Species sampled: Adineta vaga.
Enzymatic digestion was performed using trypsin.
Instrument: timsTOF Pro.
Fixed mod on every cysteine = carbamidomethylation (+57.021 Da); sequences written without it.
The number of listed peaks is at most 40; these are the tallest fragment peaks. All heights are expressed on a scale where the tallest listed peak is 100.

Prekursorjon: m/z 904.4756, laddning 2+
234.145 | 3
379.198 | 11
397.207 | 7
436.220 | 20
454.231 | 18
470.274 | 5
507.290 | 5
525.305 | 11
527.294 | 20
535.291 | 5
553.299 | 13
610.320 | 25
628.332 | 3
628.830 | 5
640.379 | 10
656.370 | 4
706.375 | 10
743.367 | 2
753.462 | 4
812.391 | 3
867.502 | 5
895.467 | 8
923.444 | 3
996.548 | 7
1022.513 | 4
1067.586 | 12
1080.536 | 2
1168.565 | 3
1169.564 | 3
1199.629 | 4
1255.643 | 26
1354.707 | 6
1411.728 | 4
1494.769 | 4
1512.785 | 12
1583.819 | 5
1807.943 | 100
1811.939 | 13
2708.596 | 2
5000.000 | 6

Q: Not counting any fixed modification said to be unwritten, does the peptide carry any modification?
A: Yes, cyclisation to pyroglutamate on the N-terminus.

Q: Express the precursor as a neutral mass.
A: The calculation (m/z − 1.00728) × 2 returns 1806.937 Da.

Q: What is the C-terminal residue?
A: Lysine (K).

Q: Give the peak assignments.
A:
ion	m/z
y2	234.145
y4	470.274
y5	527.294
y6	640.379
y7	753.462
y8	867.502
y9	996.548
y10	1067.586
y12	1255.643
y12^2	628.332
y13	1354.707
y14	1411.728
y14^2	706.375
y15	1512.785
y16	1583.819
b4	397.207
b5	454.231
b6	553.299
b7	610.320
b9	812.391
b12	1168.565
y15-H2O	1494.769
b4-H2O	379.198
b5-H2O	436.220
b6-H2O	535.291
a6	525.305
precursor-H2O^2	895.467
precursor	1807.943
y12^2+i	628.830
b12+i	1169.564

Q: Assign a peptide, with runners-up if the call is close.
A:
1. (pyro)-QLATGVGMAENLIGHVSK | 99%